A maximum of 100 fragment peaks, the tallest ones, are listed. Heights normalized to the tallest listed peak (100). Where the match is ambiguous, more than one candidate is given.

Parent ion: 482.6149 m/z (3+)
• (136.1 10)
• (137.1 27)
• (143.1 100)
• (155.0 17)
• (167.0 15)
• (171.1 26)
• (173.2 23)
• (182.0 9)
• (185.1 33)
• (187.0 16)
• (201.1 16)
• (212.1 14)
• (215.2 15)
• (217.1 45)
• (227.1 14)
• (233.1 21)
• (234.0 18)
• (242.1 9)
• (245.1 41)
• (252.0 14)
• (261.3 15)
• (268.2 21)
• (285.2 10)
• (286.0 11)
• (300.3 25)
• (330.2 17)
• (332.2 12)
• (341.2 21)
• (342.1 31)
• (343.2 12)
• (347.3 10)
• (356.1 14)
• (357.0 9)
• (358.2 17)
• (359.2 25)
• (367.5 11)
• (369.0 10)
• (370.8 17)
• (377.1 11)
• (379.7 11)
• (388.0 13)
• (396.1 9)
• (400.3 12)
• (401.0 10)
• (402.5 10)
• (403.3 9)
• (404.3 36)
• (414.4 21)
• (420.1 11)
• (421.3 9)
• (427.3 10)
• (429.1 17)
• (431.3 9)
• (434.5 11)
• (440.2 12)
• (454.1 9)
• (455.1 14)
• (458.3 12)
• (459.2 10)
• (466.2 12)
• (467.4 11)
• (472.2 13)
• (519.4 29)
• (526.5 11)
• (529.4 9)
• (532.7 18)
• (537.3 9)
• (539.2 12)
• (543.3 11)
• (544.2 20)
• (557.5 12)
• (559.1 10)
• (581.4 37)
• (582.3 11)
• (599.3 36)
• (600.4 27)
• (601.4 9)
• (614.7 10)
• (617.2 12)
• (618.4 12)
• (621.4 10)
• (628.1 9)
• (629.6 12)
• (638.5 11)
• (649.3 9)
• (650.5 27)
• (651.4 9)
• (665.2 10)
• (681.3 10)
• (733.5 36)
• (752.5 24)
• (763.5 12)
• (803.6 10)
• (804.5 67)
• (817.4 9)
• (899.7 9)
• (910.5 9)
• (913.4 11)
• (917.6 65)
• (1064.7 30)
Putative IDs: {"AVNPFLADVDK[+8.0142]LK[+8.0142]": "99%"}
Mass error: -2.2 ppm
Intensity explained: 33%
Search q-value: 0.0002
Observed mass: 1444.823 Da
Residues the ladder does not order: A1-V2
Matched peaks:
* 155.0 = y1
* 268.2 = y2
* 404.3 = y3
* 519.4 = y4
* 618.4 = y5
* 733.5 = y6
* 367.5 = y6(2+)
* 245.1 = y6(3+)
* 804.5 = y7
* 917.6 = y8
* 1064.7 = y9
* 581.4 = y10(2+)
* 638.5 = y11(2+)
* 171.1 = b2
* 285.2 = b3
* 137.1 = y1-H2O
* 143.1 = a2

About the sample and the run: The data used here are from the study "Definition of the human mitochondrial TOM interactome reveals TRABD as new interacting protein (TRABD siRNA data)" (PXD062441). This sample is of Homo sapiens origin. Sample conditions: strain: HEK293 Flp-In T-REx; material: whole cell lysate; medium: SILAC DMEM high glucose with 10% dialyzed FBS; time: 72 h after siRNA transfection; silac mix: TRABD siRNA versus non-targeting siRNA. The proteins underwent trypsin digestion. For these measurements the instrument was Orbitrap Ascend and fragmentation was done by HCD. Fragment tolerance: 0.5 m/z.